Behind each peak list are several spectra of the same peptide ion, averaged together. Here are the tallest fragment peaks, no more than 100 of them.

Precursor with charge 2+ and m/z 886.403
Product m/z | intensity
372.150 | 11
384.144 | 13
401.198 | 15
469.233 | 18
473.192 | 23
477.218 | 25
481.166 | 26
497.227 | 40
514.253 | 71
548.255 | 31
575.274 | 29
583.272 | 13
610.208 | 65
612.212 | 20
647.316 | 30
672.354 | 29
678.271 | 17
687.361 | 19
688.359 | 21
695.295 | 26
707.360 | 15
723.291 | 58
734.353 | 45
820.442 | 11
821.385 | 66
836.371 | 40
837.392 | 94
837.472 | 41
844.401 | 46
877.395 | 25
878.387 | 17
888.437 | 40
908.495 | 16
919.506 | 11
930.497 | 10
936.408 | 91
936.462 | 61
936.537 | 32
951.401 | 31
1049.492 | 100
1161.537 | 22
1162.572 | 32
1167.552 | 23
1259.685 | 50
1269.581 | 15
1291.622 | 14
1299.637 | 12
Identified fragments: 477.218 [y4]; 481.166 [b4]; 548.255 [y5]; 610.208 [b5]; 647.316 [y6]; 695.295 [a6]; 723.291 [b6]; 734.353 [y7]; 821.385 [y8]; 836.371 [b7]; 877.395 [prec-H2O++]; 936.408 [y9]; 951.401 [b8]; 1049.492 [y10]; 1162.572 [y11]; 1291.622 [y12]
Assignment: YGMEEILDSSVAC[+57.0215]AAR
Probability correct: 99%
Calculated monoisotopic mass: 1770.7917 Da | Backbone bonds with an ion: 9 of 15 | Stretches of unproven order: Y1-E4, C13-R16

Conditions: This one is from Zea mays. MS/MS fragmentation: CID.